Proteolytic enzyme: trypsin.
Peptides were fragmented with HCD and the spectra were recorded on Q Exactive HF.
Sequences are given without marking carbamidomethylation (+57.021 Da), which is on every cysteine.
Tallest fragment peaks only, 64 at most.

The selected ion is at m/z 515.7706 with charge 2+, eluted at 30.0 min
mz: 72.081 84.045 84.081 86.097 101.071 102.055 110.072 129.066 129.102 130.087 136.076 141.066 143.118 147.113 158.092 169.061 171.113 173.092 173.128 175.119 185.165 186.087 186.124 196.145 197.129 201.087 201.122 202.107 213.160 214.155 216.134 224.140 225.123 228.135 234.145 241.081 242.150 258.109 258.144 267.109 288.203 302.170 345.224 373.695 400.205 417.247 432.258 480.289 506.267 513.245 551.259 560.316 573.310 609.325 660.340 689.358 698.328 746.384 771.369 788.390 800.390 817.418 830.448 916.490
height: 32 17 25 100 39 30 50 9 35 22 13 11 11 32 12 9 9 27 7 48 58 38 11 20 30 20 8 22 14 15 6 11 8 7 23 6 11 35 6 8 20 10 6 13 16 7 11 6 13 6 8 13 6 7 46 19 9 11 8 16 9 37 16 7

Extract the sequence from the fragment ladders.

Neutral mass 1029.527 Da (precursor m/z 515.7706, 2+).

y series, C-terminal end first, starting from the mass of water plus a proton (19.018):
y1 147.113: +128.095 = K
y2 234.145: +87.032 = S
y 609.325: +375.180 = an unread stretch
y 746.384: +137.059 = H
Remaining mass between the last y ion and MH+: 284.15 = possibly Q + R

Reading the b ions from the N-terminus, with a proton (1.007) as the start:
b2 186.087: +185.080 = possibly A + N, or G + Q
b 551.259: +365.172 = an unread stretch
b 698.328: +147.069 = F
Step from the final b ion to the whole peptide (MH+ - H2O): 314.20 = an unread stretch

Between the cleavages of b 186.087 and y 746.384, by the precursor mass: 99.07 = V
Between the cleavages of b 551.259 and y 609.325, by the precursor mass: 129.04 = E
Between the cleavages of b 698.328 and y 234.145, by the precursor mass: 99.07 = V

Partial sequence: {185.080}VHEFVSK.

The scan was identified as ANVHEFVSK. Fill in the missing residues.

AN weighs 185.080, for the gap of 185.080.
Its calculated mass is 1029.524 Da, and the precursor gives 1029.527.

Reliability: 99%
Ions assigned: 147.113 -> y1 | 234.145 -> y2 | 609.325 -> y5 | 746.384 -> y6 | 373.695 -> y6^2 | 186.087 -> b2 | 551.259 -> b5 | 698.328 -> b6 | 129.102 -> y1-H2O | 130.087 -> y1-NH3 | 216.134 -> y2-H2O | 169.061 -> b2-NH3 | 158.092 -> a2 | 513.245 -> int(VHEF) | 72.081 -> imm(V) | 84.045 -> imm(E-H2O) | 84.081 -> imm(K-NH3) | 102.055 -> imm(E) | 110.072 -> imm(H)